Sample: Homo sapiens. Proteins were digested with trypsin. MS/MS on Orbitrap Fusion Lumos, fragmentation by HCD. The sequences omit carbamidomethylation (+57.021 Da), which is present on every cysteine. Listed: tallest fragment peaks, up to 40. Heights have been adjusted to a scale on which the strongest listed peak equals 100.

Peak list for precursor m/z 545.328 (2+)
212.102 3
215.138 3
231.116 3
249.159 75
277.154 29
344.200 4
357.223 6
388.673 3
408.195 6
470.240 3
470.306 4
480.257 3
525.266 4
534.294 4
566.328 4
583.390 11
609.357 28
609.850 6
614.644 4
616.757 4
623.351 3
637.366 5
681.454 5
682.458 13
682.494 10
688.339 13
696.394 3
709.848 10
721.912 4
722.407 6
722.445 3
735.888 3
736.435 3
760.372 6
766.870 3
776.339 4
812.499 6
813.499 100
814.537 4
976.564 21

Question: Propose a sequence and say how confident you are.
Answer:
1. LYMVLITTK(+8) (99%)

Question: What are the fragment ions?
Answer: internal-IT 215.138; internal-MV 231.116; a2 249.159; b2 277.154; internal-MVL 344.200; y3 357.223; b3 408.195; y4 470.306; y5 583.390; y6 682.458; y7 813.499; y8 976.564

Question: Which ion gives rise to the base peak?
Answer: The peak at m/z 813.499 is assigned to y7, which represents the last 7 residues (MVLITTK), charge 1+.

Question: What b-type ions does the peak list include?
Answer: b2 and b3.